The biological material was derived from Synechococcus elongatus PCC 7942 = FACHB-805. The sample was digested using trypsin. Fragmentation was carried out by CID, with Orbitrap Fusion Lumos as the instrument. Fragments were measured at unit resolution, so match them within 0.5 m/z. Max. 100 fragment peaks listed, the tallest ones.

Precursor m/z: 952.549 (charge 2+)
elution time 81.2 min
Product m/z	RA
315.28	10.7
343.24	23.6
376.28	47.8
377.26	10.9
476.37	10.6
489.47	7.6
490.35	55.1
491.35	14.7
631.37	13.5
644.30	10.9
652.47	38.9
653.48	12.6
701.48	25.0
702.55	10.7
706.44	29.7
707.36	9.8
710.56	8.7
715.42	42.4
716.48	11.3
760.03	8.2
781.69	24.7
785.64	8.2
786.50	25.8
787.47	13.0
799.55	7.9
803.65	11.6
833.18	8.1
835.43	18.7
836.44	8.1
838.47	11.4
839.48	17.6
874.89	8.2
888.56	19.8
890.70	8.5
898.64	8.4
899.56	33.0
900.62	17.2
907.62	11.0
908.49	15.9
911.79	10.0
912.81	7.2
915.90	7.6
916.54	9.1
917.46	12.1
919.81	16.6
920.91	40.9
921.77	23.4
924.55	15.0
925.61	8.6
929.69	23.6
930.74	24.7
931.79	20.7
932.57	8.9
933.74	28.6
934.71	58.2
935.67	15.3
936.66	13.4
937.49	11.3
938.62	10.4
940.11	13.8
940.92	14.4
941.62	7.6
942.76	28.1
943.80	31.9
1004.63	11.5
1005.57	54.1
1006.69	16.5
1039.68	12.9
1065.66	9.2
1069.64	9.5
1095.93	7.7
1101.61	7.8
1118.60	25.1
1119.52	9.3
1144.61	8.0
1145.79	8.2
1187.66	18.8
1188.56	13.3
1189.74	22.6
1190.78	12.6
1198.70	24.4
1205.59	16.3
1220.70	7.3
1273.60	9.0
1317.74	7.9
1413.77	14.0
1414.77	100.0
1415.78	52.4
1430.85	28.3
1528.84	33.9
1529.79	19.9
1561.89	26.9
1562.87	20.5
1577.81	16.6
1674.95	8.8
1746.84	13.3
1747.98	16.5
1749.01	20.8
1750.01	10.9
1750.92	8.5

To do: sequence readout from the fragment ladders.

Taking the precursor at m/z 952.549 with its charge of 2+, we get a neutral mass of 1903.083 Da.

y ladder as read from the C-terminus, with water plus a proton (19.018) as the base:
y1 376.28: +357.26 = K(+229.16)
y2 491.35: +115.07 = D
y4 706.44: +215.09 = possibly N + T, or Q + S (order not shown)
y5 835.43: +128.99 = E
y7 1005.57: +170.14 = possibly A + V, or G + L/I (order not shown)
y8 1118.60: +113.03 = L/I
y9 1189.74: +71.14 = A
y 1317.74: +128.00 = possibly Q, or A + G (order not shown)
y 1414.77: +97.03 = P
y 1561.89: +147.12 = F
The gap from the last y ion to the whole peptide (MH+) is 342.20, which corresponds to L/I with the terminal +229.16

b series from the N-terminal end, starting value H+ (1.007):
b1 343.24: +342.23 = L/I with the terminal +229.16
b2 490.35: +147.11 = F
b4 644.30: +153.95 = possibly G + P (order not shown)
b5 715.42: +71.12 = A
b6 786.50: +71.08 = A
b7 899.56: +113.06 = L/I
b9 1069.64: +170.08 = possibly A + V, or G + L/I (order not shown)
b10 1198.70: +129.06 = E
b12 1413.77: +215.07 = possibly N + T, or Q + S (order not shown)
b13 1528.84: +115.07 = D
Final b -> MH+ less water: 357.24 = K(+229.16)

Given the precursor mass, the b ion at 644.30 and the y ion at 1317.74 break bonds that are 56.94 apart: G

Sequence with mass gaps: [+229.1629]-LFPGAAL[170.08 Da]E[215.07 Da]DK[+229.1629]. Mass does not tell L from I, so L stands for either.

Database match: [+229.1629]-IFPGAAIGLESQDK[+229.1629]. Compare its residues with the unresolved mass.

GL accounts for the 170.08 gap (calc. 170.106).
SQ accounts for the 215.07 gap (calc. 215.091).
Total: 1903.082 Da calculated, 1903.083 Da from the precursor.

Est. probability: 99%
Assigned peaks: y12+ 1414.77, b2+ 490.35, y7+ 1005.57, y12+ 13C 1415.78, y1+ 376.28, b5+ 715.42, b13+ 1528.84, b7+ 899.56, precursor-H2O++ 943.80, y4+ 706.44, y13+ 1561.89, b6+ 786.50, y8+ 1118.60, b10+ 1198.70, b1+ 343.24, y9+ 1189.74, y13+ 13C 1562.87, b13+ 13C 1529.79, y5+ 835.43, b7+ 13C 900.62, y7+ 13C 1006.69, y2+ 491.35, b12+ 1413.77, b6+ 13C 787.47, y9+ 13C 1190.78, b5+ 13C 716.48, b4+ 644.30, y1+ 13C 377.26, a1+ 315.28, y4+ 13C 707.36, b9+ 1069.64, y8+ 13C 1119.52, y5+ 13C 836.44, y11+ 1317.74, y8-NH3+ 1101.61